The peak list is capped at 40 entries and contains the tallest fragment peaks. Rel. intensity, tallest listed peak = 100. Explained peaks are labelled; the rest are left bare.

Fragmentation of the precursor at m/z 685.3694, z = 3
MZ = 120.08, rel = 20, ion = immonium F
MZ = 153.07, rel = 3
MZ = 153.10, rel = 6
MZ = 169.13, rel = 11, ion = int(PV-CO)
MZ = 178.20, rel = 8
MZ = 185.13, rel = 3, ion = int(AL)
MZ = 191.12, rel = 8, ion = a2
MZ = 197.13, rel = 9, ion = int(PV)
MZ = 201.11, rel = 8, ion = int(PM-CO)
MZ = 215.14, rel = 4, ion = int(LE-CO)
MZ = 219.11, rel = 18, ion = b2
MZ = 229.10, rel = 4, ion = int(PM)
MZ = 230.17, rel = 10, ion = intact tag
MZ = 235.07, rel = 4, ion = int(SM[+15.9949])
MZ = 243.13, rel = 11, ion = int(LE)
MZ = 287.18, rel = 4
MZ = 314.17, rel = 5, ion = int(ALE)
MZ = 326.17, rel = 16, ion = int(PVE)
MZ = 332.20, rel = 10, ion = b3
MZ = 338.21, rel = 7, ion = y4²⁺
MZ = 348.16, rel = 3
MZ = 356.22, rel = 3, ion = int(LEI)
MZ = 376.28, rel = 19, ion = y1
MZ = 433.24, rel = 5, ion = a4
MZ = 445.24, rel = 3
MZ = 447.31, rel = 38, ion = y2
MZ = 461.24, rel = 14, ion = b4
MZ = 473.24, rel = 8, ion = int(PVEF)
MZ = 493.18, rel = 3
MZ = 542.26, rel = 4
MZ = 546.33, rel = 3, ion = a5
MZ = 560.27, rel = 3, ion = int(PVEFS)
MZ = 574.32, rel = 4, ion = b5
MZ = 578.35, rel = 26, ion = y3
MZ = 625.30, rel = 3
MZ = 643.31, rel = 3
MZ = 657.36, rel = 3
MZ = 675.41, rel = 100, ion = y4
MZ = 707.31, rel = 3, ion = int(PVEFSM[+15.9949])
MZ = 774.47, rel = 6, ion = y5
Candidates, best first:
- FALEIPVEFSM[+15.9949]VPMAK[+229.1629] | 95%
PTMs: oxidation on M11 and a TMT 6/10/11-plex tag on K16 | Elemental formula: C93[13C]4H153N18[15N]O25S2 | Bonds covered: 9 of 15 | Organism: Mus musculus | Precursor neutral mass: 2053.086 Da

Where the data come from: Sampled organism(s): Mus musculus. Sample details: run type: fraction series; material: liver; genotype: Hlcs floxed; time: 24 h fasted; tmt mix: eGFP-injected control and iCre-injected Hlcs liver knockout; fraction: 7. Proteolysis: trypsin. Precursors were fragmented using HCD; instrument: Orbitrap Fusion Lumos.